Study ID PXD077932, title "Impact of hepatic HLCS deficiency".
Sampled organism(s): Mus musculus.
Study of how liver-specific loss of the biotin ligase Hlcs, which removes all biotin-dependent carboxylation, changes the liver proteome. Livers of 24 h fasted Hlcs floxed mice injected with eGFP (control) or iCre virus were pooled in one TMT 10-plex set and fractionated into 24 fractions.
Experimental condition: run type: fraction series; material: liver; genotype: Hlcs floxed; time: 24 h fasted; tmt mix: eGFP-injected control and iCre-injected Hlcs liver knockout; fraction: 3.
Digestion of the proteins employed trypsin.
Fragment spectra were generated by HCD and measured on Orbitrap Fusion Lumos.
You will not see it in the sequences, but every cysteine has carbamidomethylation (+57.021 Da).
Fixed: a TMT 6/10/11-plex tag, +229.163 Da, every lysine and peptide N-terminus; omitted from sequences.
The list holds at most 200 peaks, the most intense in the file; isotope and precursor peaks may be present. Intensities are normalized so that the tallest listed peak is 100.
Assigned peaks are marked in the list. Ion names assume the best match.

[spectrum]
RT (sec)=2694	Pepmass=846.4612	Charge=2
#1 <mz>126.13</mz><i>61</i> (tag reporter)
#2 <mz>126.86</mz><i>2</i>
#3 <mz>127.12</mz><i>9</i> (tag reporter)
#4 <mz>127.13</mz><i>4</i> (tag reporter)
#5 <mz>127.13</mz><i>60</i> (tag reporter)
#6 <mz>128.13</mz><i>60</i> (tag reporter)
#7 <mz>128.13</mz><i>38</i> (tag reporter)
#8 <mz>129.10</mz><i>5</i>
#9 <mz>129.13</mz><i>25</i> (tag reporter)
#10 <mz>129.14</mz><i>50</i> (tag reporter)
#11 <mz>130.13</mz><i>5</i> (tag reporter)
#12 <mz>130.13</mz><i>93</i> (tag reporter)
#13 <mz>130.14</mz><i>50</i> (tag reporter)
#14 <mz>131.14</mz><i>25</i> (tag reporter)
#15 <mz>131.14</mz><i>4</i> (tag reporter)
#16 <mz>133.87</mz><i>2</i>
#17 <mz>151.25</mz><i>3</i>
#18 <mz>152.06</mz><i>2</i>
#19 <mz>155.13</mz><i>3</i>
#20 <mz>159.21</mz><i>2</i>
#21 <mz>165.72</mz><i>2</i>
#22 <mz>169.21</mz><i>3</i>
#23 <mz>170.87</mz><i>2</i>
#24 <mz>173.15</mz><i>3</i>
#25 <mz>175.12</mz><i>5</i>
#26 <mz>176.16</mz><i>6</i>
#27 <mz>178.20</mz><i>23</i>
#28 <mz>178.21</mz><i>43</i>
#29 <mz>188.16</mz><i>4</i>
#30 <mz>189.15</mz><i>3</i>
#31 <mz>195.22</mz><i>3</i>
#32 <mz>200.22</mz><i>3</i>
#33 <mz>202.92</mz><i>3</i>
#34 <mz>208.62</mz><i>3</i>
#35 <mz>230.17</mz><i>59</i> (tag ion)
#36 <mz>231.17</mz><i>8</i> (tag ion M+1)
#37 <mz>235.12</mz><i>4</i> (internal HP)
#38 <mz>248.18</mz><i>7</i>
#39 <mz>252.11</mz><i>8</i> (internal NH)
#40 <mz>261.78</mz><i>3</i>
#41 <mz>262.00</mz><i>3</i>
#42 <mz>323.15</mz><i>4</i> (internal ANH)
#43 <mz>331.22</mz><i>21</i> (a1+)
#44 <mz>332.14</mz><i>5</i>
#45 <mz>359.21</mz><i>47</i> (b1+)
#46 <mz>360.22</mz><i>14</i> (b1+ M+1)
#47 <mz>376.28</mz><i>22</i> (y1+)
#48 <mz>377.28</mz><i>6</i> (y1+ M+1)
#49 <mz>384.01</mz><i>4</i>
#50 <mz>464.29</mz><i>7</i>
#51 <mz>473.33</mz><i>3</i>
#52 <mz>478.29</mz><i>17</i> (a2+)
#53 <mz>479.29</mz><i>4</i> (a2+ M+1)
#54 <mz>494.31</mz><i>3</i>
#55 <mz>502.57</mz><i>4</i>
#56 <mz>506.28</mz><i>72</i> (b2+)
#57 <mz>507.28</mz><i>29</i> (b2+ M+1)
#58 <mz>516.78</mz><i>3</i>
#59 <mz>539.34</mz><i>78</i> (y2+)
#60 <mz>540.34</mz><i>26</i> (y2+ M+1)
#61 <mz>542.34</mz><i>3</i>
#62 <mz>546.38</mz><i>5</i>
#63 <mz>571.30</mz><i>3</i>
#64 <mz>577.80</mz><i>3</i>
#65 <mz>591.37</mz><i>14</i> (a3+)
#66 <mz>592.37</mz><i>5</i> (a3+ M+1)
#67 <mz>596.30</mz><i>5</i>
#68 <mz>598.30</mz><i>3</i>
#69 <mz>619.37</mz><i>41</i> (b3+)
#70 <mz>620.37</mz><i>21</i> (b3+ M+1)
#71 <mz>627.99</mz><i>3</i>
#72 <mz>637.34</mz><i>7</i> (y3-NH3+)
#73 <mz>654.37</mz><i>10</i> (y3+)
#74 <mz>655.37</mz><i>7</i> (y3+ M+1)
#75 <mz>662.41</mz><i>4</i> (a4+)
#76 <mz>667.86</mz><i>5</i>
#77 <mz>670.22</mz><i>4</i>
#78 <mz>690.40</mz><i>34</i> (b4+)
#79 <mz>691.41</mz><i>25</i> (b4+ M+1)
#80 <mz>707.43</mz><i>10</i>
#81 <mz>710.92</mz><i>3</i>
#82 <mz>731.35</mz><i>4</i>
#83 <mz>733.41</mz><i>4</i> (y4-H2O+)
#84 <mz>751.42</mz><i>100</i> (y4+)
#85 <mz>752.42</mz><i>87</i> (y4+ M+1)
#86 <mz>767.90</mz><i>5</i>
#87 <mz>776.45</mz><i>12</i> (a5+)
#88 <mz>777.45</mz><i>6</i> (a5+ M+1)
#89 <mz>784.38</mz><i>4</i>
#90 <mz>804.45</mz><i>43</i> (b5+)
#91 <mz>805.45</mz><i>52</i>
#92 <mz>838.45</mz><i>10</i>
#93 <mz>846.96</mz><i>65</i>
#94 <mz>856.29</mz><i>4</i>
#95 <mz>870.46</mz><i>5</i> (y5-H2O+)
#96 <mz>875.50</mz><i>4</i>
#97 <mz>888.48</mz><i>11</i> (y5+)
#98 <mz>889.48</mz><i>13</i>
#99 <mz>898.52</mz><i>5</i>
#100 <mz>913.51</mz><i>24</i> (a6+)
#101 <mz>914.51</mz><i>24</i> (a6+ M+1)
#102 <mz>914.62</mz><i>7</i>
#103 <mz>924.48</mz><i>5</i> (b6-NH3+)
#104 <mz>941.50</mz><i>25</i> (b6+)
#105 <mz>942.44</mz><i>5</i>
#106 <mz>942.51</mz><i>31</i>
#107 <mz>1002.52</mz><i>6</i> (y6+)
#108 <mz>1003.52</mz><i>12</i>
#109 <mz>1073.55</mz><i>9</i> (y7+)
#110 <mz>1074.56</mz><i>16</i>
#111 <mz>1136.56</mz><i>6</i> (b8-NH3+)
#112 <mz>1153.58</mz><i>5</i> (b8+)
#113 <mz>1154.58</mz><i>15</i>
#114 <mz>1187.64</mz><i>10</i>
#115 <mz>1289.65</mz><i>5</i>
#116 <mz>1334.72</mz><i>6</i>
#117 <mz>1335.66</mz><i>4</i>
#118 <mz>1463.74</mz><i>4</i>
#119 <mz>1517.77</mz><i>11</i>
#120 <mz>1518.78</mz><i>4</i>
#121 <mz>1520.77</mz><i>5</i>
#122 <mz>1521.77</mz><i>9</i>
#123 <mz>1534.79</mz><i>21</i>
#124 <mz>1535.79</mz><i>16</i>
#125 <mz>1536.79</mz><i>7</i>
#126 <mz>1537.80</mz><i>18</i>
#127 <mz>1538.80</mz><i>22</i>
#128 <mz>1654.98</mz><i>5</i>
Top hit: EFIANHPDYK [99%]
Modified residues: only the fixed ones | Precursor error: -0.4 ppm | Protein match: Glutamate--cysteine ligase catalytic subunit (Gclc, P97494) | Order taken from the database: none